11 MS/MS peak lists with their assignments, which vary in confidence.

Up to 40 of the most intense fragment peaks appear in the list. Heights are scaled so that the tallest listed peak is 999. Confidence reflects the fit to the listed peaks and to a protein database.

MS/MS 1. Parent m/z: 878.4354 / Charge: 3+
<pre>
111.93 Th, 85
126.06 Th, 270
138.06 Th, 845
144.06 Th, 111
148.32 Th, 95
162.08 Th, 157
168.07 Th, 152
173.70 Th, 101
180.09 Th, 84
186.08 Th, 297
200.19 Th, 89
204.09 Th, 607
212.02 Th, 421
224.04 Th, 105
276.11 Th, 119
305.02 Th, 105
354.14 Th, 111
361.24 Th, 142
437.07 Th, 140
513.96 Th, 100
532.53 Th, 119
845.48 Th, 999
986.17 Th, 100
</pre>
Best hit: unidentified
Neutral mass: 2632.284 Da

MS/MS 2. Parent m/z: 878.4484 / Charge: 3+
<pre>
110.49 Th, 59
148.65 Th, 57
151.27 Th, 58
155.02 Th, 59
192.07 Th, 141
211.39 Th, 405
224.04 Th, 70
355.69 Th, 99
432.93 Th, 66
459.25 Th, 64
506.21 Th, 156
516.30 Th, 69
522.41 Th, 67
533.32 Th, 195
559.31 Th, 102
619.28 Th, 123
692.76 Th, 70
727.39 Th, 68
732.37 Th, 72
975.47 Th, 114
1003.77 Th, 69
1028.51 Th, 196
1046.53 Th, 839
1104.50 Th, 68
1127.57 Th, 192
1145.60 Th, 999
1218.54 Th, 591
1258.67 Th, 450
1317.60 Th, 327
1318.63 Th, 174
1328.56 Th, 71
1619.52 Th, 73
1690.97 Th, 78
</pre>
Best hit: unknown
Neutral mass: 2632.323 Da

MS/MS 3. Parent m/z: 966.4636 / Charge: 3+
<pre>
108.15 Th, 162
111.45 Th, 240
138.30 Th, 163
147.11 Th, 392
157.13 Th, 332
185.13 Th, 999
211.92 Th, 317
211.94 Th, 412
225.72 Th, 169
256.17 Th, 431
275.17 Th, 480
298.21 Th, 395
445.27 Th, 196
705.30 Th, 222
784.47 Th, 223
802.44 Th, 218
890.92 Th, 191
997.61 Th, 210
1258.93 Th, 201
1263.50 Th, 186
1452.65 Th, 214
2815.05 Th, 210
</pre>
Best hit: unassigned
Neutral mass: 2896.369 Da

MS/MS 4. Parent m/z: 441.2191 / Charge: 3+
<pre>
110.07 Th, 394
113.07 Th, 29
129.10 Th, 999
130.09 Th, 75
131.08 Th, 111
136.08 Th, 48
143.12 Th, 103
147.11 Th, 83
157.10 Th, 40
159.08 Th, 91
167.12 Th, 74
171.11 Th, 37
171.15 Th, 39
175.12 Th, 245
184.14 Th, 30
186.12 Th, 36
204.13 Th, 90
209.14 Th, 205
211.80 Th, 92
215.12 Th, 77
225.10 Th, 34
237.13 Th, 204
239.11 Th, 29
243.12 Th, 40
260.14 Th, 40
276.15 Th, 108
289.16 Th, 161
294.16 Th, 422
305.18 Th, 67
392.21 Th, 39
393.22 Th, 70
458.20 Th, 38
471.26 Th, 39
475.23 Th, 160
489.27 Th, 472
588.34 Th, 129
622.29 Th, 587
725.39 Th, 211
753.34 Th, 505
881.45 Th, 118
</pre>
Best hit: none found
Neutral mass: 1320.635 Da

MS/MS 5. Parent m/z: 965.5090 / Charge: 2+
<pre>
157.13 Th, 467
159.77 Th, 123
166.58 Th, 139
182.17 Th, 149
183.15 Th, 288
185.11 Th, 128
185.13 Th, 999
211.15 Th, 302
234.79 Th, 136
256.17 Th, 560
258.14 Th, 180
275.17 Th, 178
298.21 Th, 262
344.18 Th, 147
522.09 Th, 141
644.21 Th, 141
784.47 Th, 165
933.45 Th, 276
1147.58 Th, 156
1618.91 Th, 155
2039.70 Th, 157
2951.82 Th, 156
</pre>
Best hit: no peptide assigned
Neutral mass: 1929.003 Da

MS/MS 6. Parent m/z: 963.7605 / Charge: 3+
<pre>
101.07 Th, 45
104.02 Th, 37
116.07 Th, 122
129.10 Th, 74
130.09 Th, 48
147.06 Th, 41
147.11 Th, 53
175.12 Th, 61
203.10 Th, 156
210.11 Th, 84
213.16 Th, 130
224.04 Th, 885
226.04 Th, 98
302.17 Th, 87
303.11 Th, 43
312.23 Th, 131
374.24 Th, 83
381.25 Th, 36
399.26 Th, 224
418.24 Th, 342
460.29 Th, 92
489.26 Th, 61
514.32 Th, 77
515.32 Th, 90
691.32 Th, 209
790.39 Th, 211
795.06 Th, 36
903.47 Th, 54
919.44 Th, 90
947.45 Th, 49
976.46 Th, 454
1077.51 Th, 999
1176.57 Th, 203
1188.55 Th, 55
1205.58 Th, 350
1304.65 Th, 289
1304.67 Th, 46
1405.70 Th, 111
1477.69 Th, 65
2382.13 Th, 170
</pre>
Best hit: not identified
Neutral mass: 2888.260 Da

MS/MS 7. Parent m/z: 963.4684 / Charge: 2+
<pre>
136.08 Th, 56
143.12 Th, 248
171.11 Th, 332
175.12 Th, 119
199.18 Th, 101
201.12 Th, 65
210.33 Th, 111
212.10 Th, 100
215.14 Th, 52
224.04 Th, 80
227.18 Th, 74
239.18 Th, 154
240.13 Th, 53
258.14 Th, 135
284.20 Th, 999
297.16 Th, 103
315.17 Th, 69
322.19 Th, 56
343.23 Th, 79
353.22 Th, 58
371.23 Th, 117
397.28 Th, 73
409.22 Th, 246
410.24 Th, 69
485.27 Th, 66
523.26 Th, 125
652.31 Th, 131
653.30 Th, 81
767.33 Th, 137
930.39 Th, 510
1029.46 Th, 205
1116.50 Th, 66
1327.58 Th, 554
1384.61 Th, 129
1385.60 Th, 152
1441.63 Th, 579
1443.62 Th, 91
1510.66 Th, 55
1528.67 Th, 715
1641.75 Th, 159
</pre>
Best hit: GIILSGGPNSVYDENSFR at M+1 (90%)
Neutral mass: 1924.922 Da (M+1 peak)
Peak assignments: {"175.12": "y1", "322.19": "y2", "409.22": "y3", "523.26": "y4", "652.31": "y5", "767.33": "y6", "930.39": "y7", "1029.46": "y8", "1116.50": "y9", "1327.58": "y11", "1384.61": "y12", "1441.63": "y13", "1528.67": "y14", "1641.75": "y15", "171.11": "b2", "284.20": "b3", "397.28": "b4", "1510.66": "y14-H2O", "143.12": "a2", "199.18": "II-CO internal", "201.12": "LS internal", "212.10": "PN internal", "227.18": "II internal", "240.13": "LSG-H2O internal", "258.14": "LSG internal", "315.17": "LSGG internal", "371.23": "ILSG internal", "136.08": "Y immonium"}

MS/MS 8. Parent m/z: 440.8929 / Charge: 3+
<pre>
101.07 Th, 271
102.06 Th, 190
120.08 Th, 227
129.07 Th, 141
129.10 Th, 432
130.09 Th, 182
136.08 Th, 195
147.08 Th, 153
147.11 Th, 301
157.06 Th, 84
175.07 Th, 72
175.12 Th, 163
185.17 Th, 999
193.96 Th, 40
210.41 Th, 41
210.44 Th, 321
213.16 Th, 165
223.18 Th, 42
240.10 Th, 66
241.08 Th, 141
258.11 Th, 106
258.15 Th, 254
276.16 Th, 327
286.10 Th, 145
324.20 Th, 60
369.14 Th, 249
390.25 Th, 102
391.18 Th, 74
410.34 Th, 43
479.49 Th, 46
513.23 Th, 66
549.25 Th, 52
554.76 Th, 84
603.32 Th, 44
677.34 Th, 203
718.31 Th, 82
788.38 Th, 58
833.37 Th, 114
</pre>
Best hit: LVSSEQGTKDEK (90%)
Precursor mass error: -0.0 ppm; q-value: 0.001; Neutral mass: 1319.657 Da
Peak assignments: {"147.11": "y1", "276.16": "y2", "391.18": "y3", "677.34": "y6", "554.76": "y10++", "213.16": "b2", "129.10": "y1-H2O", "130.09": "y1-NH3", "258.15": "y2-H2O", "788.38": "y7-NH3", "185.17": "a2", "147.08": "SS-CO internal", "157.06": "SS-H2O internal", "175.07": "SS internal", "101.07": "Q immonium", "102.06": "E immonium"}

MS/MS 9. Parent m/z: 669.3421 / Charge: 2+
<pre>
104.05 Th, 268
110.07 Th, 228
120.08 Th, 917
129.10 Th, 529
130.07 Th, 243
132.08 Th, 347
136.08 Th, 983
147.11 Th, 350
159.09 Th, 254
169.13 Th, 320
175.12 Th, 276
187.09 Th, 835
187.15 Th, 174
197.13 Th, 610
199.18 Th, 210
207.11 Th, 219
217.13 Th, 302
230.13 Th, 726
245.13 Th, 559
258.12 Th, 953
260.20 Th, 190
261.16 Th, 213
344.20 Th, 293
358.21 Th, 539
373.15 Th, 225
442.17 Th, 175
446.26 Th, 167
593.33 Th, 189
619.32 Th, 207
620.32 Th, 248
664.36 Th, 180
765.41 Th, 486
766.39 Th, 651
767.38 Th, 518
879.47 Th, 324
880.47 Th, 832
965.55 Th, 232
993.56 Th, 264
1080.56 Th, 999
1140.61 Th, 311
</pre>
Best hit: none found
Neutral mass: 1336.670 Da

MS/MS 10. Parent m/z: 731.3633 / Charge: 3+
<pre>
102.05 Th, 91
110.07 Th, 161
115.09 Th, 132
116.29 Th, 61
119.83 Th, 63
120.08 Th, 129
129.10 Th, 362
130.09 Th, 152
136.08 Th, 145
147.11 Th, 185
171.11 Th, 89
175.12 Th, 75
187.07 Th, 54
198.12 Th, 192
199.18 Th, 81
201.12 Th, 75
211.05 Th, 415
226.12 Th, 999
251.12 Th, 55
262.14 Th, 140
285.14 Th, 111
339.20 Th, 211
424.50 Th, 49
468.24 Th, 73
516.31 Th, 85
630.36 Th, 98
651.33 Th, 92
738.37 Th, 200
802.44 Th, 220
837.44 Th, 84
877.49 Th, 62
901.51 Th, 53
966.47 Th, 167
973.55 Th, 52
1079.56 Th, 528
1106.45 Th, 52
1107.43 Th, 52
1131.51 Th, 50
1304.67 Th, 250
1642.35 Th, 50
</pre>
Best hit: none found
Neutral mass: 2191.068 Da

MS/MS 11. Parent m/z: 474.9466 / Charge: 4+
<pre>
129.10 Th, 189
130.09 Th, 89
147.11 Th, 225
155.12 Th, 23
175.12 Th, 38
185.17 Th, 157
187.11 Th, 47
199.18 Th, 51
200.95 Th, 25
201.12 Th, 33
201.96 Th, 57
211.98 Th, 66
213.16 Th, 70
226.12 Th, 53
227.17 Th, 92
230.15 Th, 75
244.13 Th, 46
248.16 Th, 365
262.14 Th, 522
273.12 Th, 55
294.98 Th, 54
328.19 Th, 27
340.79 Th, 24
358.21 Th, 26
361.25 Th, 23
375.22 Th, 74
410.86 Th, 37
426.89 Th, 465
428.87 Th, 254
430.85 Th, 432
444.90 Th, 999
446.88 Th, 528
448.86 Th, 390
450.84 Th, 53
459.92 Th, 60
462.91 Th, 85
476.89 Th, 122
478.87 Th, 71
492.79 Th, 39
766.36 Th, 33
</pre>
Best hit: no confident match
Neutral mass: 1895.757 Da

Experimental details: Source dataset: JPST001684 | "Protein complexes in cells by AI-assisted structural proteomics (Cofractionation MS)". Sample organism: Bacillus subtilis subsp. subtilis str. 168. The protein sample was treated with trypsin for digestion. Note that the instrument was Q Exactive.